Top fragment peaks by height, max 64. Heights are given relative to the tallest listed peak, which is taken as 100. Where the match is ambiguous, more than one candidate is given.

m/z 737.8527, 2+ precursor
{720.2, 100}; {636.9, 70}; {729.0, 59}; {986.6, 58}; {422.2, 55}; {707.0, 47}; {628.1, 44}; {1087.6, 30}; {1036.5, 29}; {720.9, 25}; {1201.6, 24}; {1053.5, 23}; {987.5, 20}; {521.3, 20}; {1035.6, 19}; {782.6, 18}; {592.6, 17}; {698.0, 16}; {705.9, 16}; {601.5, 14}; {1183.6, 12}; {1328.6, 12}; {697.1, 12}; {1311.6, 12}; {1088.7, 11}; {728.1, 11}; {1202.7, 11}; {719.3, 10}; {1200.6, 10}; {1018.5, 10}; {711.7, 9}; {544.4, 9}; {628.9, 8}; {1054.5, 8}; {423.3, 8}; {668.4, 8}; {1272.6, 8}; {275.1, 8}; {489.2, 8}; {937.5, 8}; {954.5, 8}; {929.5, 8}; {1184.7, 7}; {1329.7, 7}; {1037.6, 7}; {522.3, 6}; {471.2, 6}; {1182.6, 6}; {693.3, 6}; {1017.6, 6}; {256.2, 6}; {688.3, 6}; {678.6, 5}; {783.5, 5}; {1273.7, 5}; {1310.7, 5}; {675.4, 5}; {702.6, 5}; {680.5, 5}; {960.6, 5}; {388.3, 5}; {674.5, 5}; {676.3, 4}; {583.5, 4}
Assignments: 275.1 [y2 +QK], 422.2 [y3 +F], 521.3 [y4 +V], 668.4 [y5 +F], 782.6 [y6 +N], 929.5 [y7 +M(ox)], 986.6 [y8 +G], 1087.6 [y9 +T], 544.4 [y9 2+], 1201.6 [y10 +N], 601.5 [y10 2+], 1272.6 [y11 +A], 636.9 [y11 2+], 388.3 [b4], 489.2 [b5 +T], 693.3 [b7 +GM(ox)], 954.5 [b9 +NF], 1053.5 [b10 +V], 1200.6 [b11 +F], 1328.6 [b12 +Q], 256.2 [b3-H2O], 471.2 [b5-H2O], 675.4 [b7-H2O], 937.5 [b9-NH3], 1035.6 [b10-H2O], 1036.5 [b10-NH3], 1182.6 [b11-H2O], 1310.7 [b12-H2O], 1311.6 [b12-NH3], 1183.6 [y10-H2O or b11-NH3], 729.0 [precursor-H2O 2+], 423.3 [y3 isotope], 522.3 [y4 isotope], 783.5 [y6 isotope], 987.5 [y8 isotope], 1037.6 [b10-NH3 isotope], 1054.5 [b10 isotope], 1088.7 [y9 isotope], 1202.7 [y10 isotope], 1273.7 [y11 isotope], 1329.7 [b12 isotope]
Top hit: TTANTGM(ox)NFVFQK - 99%
Precursor error: -0.9 ppm
Share of listed intensity explained: 63%
Bonds covered: 11 of 12
Precursor neutral mass: 1473.691 Da
Order taken from the database: none

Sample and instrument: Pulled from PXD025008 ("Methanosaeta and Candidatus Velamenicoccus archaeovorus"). Sample details: run type: fraction series; organism: Methanosaeta and Candidatus Velamenicoccus archaeovorus (enrichment culture); material: cells; medium: methanogenic medium with limonene as carbon source; extract: 10 000 S pellet (10kS cells); fraction: gel slice 01. The peptides come from proteins digested with trypsin. Fragmentation by CID; spectra measured on LTQ Orbitrap Velos. Expect fragment mass errors of up to 0.5 m/z.